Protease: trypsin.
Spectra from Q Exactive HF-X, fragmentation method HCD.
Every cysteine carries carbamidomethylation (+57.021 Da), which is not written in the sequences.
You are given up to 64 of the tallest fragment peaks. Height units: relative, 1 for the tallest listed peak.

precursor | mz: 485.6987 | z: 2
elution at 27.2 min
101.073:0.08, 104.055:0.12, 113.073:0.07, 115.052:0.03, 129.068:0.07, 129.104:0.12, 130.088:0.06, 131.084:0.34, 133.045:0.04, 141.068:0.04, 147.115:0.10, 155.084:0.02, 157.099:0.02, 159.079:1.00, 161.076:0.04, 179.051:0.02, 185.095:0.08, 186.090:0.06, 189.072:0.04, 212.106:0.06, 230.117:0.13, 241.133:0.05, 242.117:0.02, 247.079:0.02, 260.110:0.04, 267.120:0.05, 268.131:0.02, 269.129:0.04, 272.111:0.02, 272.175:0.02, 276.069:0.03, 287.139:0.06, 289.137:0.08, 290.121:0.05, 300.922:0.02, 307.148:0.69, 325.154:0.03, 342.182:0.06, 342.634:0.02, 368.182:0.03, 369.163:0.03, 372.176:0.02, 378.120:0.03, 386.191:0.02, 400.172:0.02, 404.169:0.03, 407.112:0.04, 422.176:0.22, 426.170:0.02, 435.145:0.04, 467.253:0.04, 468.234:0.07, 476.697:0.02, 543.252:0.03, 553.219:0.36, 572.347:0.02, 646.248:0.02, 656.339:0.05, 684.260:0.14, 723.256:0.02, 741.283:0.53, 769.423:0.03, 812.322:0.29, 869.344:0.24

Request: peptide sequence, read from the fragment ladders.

With a charge of 2+, the precursor at m/z 485.6987 amounts to 969.383 Da as a neutral molecule.

y ladder, read from the C-terminal end, beginning with water plus a proton (19.018):
y1 147.115: +128.097 = K
y2 307.148: +160.033 = C(+57.02)
y3 422.176: +115.028 = D
y4 553.219: +131.043 = M
y5 684.260: +131.041 = M
y6 741.283: +57.023 = G
y7 812.322: +71.039 = A
y8 869.344: +57.022 = G
MH+ minus the last y ion: 101.05 = T

b ladder from the N-terminus, baseline proton = 1.007:
b2 159.079: +158.072 = a gap consistent with A + S, or G + T
b3 230.117: +71.038 = A
b4 287.139: +57.022 = G

The peptide that matches is TGAGMMDCK, with a calculated mass of 969.372 Da.

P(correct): 0.99
Annotated peaks: 147.12 y1, 307.15 y2, 422.18 y3, 553.22 y4, 684.26 y5, 342.63 y5^2, 741.28 y6, 812.32 y7, 869.34 y8, 159.08 b2, 230.12 b3, 287.14 b4, 129.10 y1-18, 130.09 y1-17, 289.14 y2-18, 290.12 y2-17, 404.17 y3-18, 426.17 y8-18^2, 141.07 b2-18, 212.11 b3-18, 269.13 b4-18, 400.17 b5-18, 646.25 b7-18, 131.08 a2, 476.70 p-18^2, 101.07 internal GA-28, 129.07 internal GA, 161.08 internal GM-28, 186.09 internal GAG, 189.07 internal GM, 247.08 internal MD, 260.11 internal AGM, 276.07 internal DC, 378.12 internal MMD, 407.11 internal MDC, 435.15 internal GMMD, 104.06 M immonium, 133.05 C(cam) immonium